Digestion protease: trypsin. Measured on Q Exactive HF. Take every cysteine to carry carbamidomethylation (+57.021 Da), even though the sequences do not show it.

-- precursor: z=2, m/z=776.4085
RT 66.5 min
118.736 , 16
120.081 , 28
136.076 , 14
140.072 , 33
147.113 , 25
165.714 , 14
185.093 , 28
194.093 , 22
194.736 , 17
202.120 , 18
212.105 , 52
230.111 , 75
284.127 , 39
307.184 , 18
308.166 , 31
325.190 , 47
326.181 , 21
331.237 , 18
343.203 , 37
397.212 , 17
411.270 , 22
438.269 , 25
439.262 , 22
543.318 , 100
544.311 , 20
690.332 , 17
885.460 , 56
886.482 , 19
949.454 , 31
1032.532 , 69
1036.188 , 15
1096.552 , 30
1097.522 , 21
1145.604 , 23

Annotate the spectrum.
Imm-F at 120.081; y1 at 147.113; a2 at 202.120; b2-H2O at 212.105; b2 at 230.111; PDA internal at 284.127; b3-H2O at 325.190; y3 at 331.237; b3 at 343.203; PDAI internal at 397.212; b4-H2O at 438.269; b4-NH3 at 439.262; y5 at 543.318; y9 at 949.454; y10 at 1096.552

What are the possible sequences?
QTLLFSATM[Oxidation]PDAIK (prob. 0.99)

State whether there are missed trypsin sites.
No site was missed.

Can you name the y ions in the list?
y1, y3, y5, y9 and y10.